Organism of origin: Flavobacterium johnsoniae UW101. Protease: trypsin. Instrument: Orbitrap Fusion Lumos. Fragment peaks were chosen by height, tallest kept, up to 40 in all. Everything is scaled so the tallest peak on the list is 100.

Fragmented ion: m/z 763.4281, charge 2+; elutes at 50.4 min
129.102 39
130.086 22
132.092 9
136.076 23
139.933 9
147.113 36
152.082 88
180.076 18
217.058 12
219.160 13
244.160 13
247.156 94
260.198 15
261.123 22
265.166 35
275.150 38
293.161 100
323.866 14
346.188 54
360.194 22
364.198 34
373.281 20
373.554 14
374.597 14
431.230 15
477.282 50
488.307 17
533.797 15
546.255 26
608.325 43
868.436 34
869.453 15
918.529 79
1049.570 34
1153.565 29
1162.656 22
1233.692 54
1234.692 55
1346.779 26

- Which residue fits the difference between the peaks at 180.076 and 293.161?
  With a residue mass of 113.084, leucine or isoleucine (L/I) matches the gap of 113.085.

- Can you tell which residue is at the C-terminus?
  That is lysine (K).

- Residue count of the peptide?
  A total of 13 residues.

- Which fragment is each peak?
  y1 at 147.113, y2 at 260.198, y3 at 373.281, y4 at 488.307, y8 at 918.529, y9 at 1049.570, y10 at 1162.656, y11 at 1233.692, y12 at 1346.779, b1 at 180.076, b2 at 293.161, b3 at 364.198, b4 at 477.282, b5 at 608.325, b7 at 868.436, b10 at 1153.565, y1-H2O at 129.102, y1-NH3 at 130.086, b2-H2O at 275.150, b3-H2O at 346.188, a1 at 152.082, a2 at 265.166, int(PY) at 261.123, int(PYV) at 360.194, int(PYVA) at 431.230, int(PYVAD) at 546.255, imm. Y at 136.076, y11 13C at 1234.692

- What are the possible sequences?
  [+42.0106]-HLALMPYVADLLK (85%); else something unlisted (15%)